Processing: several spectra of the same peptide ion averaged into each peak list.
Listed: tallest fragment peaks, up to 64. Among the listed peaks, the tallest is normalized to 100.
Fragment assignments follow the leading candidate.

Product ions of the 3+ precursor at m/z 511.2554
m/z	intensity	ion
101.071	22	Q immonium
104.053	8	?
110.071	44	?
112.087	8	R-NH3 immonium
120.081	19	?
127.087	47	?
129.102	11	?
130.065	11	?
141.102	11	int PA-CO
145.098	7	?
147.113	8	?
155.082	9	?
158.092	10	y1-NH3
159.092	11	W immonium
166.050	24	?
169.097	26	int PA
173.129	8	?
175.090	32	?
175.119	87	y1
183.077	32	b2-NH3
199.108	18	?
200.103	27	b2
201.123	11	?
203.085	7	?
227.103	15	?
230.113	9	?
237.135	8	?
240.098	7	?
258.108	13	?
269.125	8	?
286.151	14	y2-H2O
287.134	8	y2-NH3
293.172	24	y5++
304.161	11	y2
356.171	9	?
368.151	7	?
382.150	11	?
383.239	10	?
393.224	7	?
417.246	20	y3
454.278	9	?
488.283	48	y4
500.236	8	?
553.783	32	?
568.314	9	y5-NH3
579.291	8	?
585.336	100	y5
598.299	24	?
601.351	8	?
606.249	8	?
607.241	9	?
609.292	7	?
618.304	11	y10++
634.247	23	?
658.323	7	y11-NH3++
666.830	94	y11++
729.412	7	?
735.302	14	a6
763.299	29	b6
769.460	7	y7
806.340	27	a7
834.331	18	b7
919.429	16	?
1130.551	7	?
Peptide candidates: {"AQPEWEALPAIER, carrying a sodium ion in place of a proton (+21.982 Da) at an undetermined site": "confident, 99%"}
Protein: Lactaldehyde dehydrogenase (aldA, P25553)
Location: 56-68
Protein's organism: Escherichia coli

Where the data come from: The sample was taken from Escherichia coli. The fragments were produced by HCD.